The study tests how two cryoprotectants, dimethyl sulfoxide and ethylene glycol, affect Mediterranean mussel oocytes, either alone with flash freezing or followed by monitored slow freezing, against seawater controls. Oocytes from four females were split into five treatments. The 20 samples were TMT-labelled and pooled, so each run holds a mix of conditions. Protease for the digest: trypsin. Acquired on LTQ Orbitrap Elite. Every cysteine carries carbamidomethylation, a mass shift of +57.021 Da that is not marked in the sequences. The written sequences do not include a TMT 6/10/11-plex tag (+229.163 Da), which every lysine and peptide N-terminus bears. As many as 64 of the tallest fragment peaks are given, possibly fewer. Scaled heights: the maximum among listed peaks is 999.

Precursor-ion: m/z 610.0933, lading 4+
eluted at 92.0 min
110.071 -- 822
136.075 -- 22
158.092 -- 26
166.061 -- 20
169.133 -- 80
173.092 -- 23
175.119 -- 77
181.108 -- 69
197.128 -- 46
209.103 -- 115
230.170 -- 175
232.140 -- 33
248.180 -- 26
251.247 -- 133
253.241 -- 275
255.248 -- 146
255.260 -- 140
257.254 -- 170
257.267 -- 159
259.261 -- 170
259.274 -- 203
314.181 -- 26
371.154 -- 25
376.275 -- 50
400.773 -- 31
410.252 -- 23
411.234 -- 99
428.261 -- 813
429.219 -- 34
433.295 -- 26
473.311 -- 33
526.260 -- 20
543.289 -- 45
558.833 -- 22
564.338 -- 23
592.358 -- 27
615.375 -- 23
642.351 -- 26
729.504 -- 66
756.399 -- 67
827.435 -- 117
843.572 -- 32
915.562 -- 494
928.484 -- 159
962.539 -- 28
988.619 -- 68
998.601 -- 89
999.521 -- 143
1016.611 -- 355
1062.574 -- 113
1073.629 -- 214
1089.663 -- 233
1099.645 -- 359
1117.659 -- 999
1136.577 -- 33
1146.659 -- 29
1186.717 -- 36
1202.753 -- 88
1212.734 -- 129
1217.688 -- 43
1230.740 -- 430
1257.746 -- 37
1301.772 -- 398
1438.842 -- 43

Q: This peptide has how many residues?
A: Peptide length = 20 residues.

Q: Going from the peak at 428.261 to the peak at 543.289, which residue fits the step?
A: The gap comes to 115.028. The residue that fits is aspartate (D), residue mass 115.027.

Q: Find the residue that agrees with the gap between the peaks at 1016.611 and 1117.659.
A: A residue mass of 101.048, that of threonine (T), matches the observed gap of 101.048.

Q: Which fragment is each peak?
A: 110.071 immonium H; 158.092 y1-NH3; 169.133 internal-PV-CO; 173.092 internal-AT; 175.119 y1; 181.108 internal-AH-CO; 197.128 internal-PV; 209.103 internal-AH; 230.170 whole tag; 232.140 y2; 314.181 y3-NH3; 400.773 b4++; 410.252 y4-H2O; 411.234 y4-NH3; 428.261 y4; 526.260 y5-NH3; 543.289 y5; 642.351 y6; 729.504 b3; 756.399 y7; 827.435 y8; 915.562 b5; 928.484 y9; 988.619 a6; 998.601 b6-H2O; 999.521 y10; 1016.611 b6; 1089.663 a7; 1099.645 b7-H2O; 1117.659 b7; 1136.577 y11; 1202.753 a8; 1212.734 b8-H2O; 1230.740 b8; 1301.772 b9; 1438.842 b10

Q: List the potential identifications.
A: {"KAAADTTLAHATANVDPVGR": "99%"}